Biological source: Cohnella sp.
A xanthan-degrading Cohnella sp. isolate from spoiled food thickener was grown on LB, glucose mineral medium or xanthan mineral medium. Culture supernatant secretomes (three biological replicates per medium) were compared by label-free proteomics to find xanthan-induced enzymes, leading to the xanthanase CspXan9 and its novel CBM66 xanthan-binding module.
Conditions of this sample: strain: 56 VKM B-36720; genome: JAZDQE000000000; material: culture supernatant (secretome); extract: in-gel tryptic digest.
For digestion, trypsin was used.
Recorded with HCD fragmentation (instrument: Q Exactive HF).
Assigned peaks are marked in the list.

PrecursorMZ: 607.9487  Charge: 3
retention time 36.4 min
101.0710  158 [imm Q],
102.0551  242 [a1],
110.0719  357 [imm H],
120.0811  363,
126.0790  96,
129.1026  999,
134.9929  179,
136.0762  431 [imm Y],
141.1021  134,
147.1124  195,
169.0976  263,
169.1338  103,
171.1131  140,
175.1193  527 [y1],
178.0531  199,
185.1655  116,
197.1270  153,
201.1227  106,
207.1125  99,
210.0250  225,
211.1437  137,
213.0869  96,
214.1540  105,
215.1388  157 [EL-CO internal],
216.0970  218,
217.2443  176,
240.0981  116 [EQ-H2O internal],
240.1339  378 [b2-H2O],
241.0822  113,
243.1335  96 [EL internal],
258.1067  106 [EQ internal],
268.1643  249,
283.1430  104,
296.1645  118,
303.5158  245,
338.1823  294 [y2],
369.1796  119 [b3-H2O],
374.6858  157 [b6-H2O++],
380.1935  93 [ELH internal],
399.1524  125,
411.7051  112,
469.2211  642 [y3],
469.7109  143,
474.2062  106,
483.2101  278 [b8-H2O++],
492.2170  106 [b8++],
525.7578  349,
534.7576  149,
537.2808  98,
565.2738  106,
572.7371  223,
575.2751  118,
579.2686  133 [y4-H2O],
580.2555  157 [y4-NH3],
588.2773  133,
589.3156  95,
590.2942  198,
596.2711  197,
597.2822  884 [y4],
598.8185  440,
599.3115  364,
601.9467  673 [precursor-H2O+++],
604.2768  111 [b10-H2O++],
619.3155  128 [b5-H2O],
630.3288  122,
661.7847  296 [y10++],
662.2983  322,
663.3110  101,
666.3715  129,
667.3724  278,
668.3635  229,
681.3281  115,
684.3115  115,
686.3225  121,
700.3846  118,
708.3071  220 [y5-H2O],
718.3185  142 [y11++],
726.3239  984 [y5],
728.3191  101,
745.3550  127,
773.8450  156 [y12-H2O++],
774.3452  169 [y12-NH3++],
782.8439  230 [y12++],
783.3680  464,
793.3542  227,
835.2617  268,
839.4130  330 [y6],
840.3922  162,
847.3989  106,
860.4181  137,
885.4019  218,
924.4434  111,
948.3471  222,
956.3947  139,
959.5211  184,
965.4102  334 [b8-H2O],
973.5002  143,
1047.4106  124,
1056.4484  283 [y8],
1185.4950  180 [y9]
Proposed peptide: EKELHEGC[+57.0215]IEQMYR
Assignment confidence: almost certain
Backbone bonds with an ion: 11 of 13
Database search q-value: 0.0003